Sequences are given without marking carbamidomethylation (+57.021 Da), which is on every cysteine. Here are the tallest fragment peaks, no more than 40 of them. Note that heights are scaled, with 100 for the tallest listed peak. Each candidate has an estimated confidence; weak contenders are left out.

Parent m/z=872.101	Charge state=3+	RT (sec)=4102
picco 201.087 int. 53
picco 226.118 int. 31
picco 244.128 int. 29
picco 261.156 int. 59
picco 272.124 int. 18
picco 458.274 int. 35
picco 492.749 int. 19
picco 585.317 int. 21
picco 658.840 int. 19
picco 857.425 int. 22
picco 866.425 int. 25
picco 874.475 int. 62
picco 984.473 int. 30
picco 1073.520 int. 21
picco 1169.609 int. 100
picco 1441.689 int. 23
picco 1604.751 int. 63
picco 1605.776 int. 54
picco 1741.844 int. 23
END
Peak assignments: 201.087 -> b2 | 244.128 -> a3 | 261.156 -> y2 | 272.124 -> b3 | 492.749 -> b9++ | 866.425 -> precursor-NH3+++ | 984.473 -> b9 | 1441.689 -> b14 | 1604.751 -> b15
Rank 1: AEAEALRDQIASGEYHPFTGPLNK [90%]
Formula: C115H176N32O38
Calculated mass: 2613.2823 Da
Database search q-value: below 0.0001
From protein: Nucleoside-binding protein (Pden_1766, A1B2W9)
Protein's organism: Paracoccus denitrificans
Measured neutral mass: 2613.281 Da

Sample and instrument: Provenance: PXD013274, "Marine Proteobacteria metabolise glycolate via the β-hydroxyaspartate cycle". The sample is from Paracoccus denitrificans PD1222. The sample: strain: PD1222; material: cells; time: mid-exponential phase; extract: SDS lysate, tryptic peptides (SP3). Cleavage enzyme: trypsin. Instrument used: Q Exactive.